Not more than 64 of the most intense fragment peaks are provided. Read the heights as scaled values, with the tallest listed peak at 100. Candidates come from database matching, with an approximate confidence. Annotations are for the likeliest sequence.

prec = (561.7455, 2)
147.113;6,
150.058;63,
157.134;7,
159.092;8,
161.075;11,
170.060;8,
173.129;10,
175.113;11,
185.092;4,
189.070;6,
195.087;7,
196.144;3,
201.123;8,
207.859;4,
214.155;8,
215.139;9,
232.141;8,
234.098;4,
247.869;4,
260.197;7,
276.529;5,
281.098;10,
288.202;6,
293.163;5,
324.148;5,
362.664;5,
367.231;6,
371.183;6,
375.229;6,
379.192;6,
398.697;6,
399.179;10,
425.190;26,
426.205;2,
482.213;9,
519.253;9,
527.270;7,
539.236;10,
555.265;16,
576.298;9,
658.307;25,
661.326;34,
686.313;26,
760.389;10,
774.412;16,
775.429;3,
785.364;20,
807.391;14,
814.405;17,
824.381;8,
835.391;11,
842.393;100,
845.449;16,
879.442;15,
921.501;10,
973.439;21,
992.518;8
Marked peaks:
- b8, 842.393
- y1, 150.058
- b3, 425.190
- b6, 686.313
- a6, 658.307
- b9, 973.439
- b7, 785.364
- int GM-CO, 161.075
- int HGGF, 399.179
- b5, 539.236
- y2, 281.098
- b4, 482.213
- b8-H2O, 824.381
- W immonium, 159.092
- int HG, 195.087
- int GM, 189.070
- int WH, 324.148
Top candidate: TWHGGFVGMM (99%)
Theoretical neutral mass: 1121.4787 Da; Precursor mass error: -2.0 ppm; Matched intensity: 51%; Backbone bonds with an ion: 7 of 9; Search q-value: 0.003; Peptide ends: one end was not made by the enzyme; Residues whose order the peaks leave open: T1-H3

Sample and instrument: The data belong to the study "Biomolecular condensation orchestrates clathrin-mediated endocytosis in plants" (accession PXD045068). The origin of the sample is Arabidopsis thaliana. The study asks how the disordered TPLATE complex subunits AtEH1 and AtEH2 drive biomolecular condensation during clathrin-mediated endocytosis in plants. Proximity labelling with AtEH1 fused to TurboID in Arabidopsis cell suspension cultures identified proximal proteins, compared against a large set of TurboID experiments with unrelated baits. Experimental condition: strain: PSB-D; material: cell suspension culture. The peptides result from digestion with trypsin. Spectrometer: Q Exactive.